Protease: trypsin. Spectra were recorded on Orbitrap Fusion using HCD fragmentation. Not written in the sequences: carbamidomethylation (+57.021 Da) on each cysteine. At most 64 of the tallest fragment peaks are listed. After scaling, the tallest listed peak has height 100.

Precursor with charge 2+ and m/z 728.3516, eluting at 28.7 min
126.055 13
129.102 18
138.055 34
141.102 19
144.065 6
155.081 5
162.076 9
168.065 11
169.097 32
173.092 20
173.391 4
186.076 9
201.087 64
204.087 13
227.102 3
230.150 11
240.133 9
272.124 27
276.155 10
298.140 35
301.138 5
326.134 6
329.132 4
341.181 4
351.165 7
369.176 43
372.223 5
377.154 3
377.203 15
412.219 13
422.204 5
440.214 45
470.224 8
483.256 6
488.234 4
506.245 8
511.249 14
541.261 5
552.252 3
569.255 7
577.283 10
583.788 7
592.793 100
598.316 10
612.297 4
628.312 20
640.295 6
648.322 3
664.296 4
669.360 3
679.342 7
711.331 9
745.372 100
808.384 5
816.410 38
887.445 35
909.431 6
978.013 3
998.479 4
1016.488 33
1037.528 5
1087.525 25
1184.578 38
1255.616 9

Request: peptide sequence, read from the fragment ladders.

Taking the precursor at m/z 728.3516 with its charge of 2+, we get a neutral mass of 1454.689 Da.

y-ion series, C-terminus onward, starting at 19.018 (water plus a proton):
y2 276.155: +257.137 = a gap consistent with E + K, or R + T
y3 377.203: +101.048 = T
y4 506.245: +129.042 = E
y5 577.283: +71.038 = A
y6 648.322: +71.039 = A
y7 745.372: +97.050 = P
y8 816.410: +71.038 = A
y9 887.445: +71.035 = A
y10 1016.488: +129.043 = E
y11 1087.525: +71.037 = A
y12 1184.578: +97.053 = P
y13 1255.616: +71.038 = A
From the last y ion to the whole peptide (MH+): 200.08 = a gap consistent with A + E

b fragments, read from the N-terminus, starting with one proton (1.007):
b2 201.087: +200.080 = a gap consistent with A + E
b3 272.124: +71.037 = A
b4 369.176: +97.052 = P
b5 440.214: +71.038 = A
b6 569.255: +129.041 = E
b7 640.295: +71.040 = A
b8 711.331: +71.036 = A
b9 808.384: +97.053 = P

From these steps alone: [200.080 Da]APAEAAPAAET[257.137 Da].

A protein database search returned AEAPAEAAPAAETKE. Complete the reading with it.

The gap of 200.080 is AE, calculated 200.080.
The gap of 257.137 is KE, calculated 257.138.
Its calculated mass is 1454.689 Da, and the precursor gives 1454.689.

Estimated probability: 0.99
Annotation: 592.79 = y12++, 745.37 = y7+, 201.09 = b2+, 440.21 = b5+, 369.18 = b4+, 1184.58 = y12+, 816.41 = y8+, 887.45 = y9+, 298.14 = EAP internal, 1016.49 = y10+, 169.10 = AP internal, 272.12 = b3+, 1087.53 = y11+, 628.31 = y13++, 173.09 = a2+, 141.10 = AP-CO internal, 377.20 = y3+, 412.22 = a5+, 230.15 = TK internal, 598.32 = PAAETK internal, 276.16 = y2+, 577.28 = y5+, 240.13 = APA internal, 1255.62 = y13+, 711.33 = b8+, 470.22 = PAAET internal, 506.25 = y4+, 569.26 = b6+, 351.17 = b4-H2O+, 583.79 = y12-H2O++, 640.30 = b7+, 808.38 = b9+, 541.26 = a6+, 422.20 = b5-H2O+, 341.18 = a4+, 998.48 = y10-H2O+, 488.23 = y4-H2O+, 612.30 = a7+, 648.32 = y6+